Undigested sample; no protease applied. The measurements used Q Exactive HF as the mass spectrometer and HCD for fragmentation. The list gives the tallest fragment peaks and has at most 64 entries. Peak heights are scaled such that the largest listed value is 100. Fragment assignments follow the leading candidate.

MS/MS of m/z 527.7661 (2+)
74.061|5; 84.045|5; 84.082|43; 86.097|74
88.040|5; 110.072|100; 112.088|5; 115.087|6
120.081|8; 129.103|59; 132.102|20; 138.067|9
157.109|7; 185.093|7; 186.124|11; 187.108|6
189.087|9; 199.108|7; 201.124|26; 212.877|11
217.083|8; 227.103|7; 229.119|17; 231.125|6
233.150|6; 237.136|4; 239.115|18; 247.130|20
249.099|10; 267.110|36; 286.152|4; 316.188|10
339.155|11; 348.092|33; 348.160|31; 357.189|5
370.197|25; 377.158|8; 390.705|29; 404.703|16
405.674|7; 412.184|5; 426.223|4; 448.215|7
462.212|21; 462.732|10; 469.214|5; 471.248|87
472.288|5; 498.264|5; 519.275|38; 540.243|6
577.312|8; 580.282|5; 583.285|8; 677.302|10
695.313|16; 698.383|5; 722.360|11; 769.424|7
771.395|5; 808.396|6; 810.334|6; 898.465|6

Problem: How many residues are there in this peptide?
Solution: It contains 9 residues.

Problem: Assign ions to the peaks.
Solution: y1 at 132.102, y2 at 247.130, b2 at 267.110, b5 at 580.282, b6 at 695.313, b6++ at 348.160, b7 at 808.396, b7++ at 404.703, b8++ at 462.212, y2-H2O at 229.119, y7-NH3 at 771.395, b2-H2O at 249.099, b3-H2O at 377.158, b6-H2O at 677.302, b6-H2O++ at 339.155, a2 at 239.115, int(GK) at 186.124, immonium E-H2O at 84.045, immonium K-NH3 at 84.082, immonium L/I at 86.097, immonium D at 88.040, immonium H at 110.072

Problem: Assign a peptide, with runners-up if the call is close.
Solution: HEQGKDIDL [near certain]
Likely also present: REAPERPSL, 2+, precursor 527.79. Ions: b2 at 286.152, y3 at 316.188, b3 at 357.189, y4 at 472.288, b5 at 583.285, y6 at 698.383, y7 at 769.424, y8 at 898.465